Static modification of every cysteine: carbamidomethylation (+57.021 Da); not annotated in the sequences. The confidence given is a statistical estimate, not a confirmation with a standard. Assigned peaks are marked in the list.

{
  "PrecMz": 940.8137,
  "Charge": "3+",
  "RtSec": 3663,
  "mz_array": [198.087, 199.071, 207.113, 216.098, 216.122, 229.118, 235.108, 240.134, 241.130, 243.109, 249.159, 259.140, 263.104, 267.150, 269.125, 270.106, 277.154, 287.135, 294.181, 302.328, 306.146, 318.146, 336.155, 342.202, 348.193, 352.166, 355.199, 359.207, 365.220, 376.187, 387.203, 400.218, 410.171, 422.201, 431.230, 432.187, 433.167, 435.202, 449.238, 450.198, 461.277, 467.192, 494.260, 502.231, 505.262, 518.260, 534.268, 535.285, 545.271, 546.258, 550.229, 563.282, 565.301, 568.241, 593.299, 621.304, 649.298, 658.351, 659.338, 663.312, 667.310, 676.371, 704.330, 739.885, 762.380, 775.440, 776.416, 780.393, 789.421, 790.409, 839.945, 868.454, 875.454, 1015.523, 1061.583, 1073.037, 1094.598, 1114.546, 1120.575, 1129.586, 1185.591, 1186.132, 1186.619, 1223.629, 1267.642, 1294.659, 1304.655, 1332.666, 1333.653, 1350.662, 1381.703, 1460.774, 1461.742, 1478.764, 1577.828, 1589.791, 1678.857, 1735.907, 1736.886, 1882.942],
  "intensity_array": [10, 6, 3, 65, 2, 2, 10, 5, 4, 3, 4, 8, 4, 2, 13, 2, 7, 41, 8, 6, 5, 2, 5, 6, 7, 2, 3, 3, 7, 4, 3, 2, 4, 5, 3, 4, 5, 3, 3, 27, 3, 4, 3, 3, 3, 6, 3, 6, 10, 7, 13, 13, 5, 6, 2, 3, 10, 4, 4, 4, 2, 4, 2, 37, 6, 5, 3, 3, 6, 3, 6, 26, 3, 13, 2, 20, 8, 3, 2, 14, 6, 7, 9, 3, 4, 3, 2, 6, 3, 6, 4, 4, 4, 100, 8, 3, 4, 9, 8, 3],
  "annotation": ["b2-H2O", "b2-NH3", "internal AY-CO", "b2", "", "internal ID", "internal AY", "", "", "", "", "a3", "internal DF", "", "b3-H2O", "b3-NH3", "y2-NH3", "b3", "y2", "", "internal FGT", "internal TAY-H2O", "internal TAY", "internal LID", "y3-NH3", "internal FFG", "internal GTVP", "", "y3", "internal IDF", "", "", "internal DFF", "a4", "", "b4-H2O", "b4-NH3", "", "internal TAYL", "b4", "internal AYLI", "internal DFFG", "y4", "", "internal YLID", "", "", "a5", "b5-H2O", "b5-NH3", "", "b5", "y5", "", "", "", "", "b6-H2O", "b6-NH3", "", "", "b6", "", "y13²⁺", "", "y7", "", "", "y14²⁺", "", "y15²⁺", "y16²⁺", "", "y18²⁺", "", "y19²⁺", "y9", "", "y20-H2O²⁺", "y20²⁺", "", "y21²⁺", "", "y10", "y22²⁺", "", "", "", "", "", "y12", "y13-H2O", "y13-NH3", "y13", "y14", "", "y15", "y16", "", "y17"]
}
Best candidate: NTAYLIDFFGTVPSAEYRPIAEAFK (0.99)
Mods: none
Monoisotopic mass: 2819.4170 Da
Precursor error: +0.8 ppm
From protein: Putative annexin repeat protein (QR46_3708, A0A132NQN7)
Protein's organism: Giardia duodenalis

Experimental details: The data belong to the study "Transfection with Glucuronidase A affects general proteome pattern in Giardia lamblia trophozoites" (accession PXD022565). Sample source (organism): Giardia duodenalis assemblage B. Experimental condition: strain: WBC6; material: trophozoites; genotype: wild type (untransfected); medium: modified TYI-S-33. Enzyme used for proteolysis: trypsin. Fragmentation by HCD; spectra measured on Q Exactive HF.